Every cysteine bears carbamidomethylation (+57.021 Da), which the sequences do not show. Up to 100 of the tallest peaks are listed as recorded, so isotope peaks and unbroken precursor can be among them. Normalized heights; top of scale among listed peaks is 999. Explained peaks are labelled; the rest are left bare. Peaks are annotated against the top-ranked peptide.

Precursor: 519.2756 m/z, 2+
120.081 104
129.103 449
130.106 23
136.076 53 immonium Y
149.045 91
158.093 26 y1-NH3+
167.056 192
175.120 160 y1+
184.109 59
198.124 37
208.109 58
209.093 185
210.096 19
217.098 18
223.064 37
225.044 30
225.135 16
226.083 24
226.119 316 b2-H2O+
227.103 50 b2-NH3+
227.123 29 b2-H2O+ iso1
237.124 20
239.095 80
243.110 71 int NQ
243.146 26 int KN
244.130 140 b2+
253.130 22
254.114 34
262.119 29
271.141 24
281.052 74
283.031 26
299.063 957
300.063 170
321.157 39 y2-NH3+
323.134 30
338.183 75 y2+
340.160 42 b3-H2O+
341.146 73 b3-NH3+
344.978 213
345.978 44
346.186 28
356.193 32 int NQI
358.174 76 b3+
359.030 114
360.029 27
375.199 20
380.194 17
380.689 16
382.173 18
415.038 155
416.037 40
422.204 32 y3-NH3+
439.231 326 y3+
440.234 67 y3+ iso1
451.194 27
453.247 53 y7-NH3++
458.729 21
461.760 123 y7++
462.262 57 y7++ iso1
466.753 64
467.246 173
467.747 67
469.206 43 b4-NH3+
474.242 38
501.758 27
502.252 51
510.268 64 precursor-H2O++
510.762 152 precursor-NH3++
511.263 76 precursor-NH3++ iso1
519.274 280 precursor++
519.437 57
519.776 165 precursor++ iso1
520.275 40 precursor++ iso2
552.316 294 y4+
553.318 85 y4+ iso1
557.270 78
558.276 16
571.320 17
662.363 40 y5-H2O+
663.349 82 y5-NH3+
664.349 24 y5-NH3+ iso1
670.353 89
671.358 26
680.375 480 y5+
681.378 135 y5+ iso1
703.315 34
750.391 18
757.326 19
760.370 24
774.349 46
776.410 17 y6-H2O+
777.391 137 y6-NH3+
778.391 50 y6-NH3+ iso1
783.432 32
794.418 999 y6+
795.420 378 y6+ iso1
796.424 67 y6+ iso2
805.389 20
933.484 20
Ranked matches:
1) DKNQITYR, probability 0.99
Theoretical neutral mass: 1036.5302 Da
Intensity explained: 55%
Cleavages seen: 7 of 7
Taxon: Homo sapiens

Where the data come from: The sample comes from Homo sapiens. Precursor fragmentation: HCD.